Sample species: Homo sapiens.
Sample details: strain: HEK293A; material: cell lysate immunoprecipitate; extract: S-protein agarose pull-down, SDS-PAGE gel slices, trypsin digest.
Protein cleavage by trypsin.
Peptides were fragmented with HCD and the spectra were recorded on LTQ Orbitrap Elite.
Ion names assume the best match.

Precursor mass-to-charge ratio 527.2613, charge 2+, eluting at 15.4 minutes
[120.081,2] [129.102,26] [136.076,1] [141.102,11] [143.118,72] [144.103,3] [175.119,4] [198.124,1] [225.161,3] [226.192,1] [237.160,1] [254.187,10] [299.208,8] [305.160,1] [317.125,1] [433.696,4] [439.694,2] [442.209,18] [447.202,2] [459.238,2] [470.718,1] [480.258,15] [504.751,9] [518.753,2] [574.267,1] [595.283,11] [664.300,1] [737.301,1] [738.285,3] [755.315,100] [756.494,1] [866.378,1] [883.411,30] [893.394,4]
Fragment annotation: 120.08 is immonium F, 143.12 is a1, 175.12 is y1, 299.21 is b2, 305.16 is y2-17, 433.70 is y7-17^2+, 442.21 is y7^2+, 459.24 is b3, 480.26 is y4, 518.75 is prec-17^2+, 574.27 is b4, 595.28 is y5, 737.30 is y6-18, 738.29 is y6-17, 755.32 is y6, 866.38 is y7-17, 883.41 is y7
Candidate peptides:
  [Carbamidomethyl]-LKC[Carbamidomethyl]DSAFR (prob. 0.65)